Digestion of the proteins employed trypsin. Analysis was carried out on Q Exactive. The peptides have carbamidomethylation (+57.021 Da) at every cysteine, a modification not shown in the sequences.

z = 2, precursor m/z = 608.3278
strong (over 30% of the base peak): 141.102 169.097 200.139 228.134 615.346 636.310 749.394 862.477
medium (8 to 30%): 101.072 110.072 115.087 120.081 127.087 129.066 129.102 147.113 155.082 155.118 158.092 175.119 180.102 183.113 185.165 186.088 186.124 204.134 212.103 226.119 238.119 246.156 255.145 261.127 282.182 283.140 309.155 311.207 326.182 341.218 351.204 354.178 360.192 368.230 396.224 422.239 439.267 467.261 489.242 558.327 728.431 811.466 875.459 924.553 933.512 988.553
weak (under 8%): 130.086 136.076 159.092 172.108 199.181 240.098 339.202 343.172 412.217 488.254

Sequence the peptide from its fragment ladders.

Precursor neutral mass is 1214.641 Da (m/z 608.3278, charge state 2+).

For the y series, read from the C-terminus and start from water plus a proton (19.018):
y1 175.119: +156.101 = R
y2 246.156: +71.037 = A
y4 489.242: +243.086 = perhaps D + Q, or E + N, or G + W (order unknown)
y5 636.310: +147.068 = F
y6 749.394: +113.084 = L/I
y7 862.477: +113.083 = L/I
y8 933.512: +71.035 = A
Last y -> MH+ (whole peptide): 282.14 = an unresolved gap

b ladder, read from the N-terminal end, beginning with a proton (1.007):
b(n) 129.066: +128.059 = perhaps Q, or A + G (order unknown)
b(n) 186.088: +57.022 = G
b(n) 283.140: +97.052 = P
b(n) 354.178: +71.038 = A
b(n) 467.261: +113.083 = L/I

From these steps alone: [gap 128.059]GPALLF[gap 243.086]AR. L stands for leucine or isoleucine, which have the same mass.

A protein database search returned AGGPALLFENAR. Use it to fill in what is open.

- AG: calculated 128.059, observed 128.059
- EN: calculated 243.086, observed 243.086
Calculated mass 1214.641 Da; observed 1214.641 Da.

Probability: 0.99
Labelled peaks: a2 = 101.072, F immonium = 120.081, b2 = 129.066, a3 = 158.092, y1 = 175.119, b3 = 186.088, int GGP = 212.103, int GPA = 226.119, y2 = 246.156, a4 = 255.145, int PAL = 282.182, b4 = 283.140, a5 = 326.182, int GPAL = 339.202, y3-NH3 = 343.172, b5 = 354.178, a6 = 439.267, b6 = 467.261, y4 = 489.242, y5 = 636.310, y6 = 749.394, y7 = 862.477, y8 = 933.512
Another precursor seems to contribute: NILM[Oxidation]IGPTGVGK, 2+, precursor 608.34. Ions: y1 = 147.113, y2 = 204.134, b2 = 228.134, b3 = 341.218, b4 = 488.254, y6 = 558.327, y7 = 615.346, y8 = 728.431, y9 = 875.459, y10 = 988.553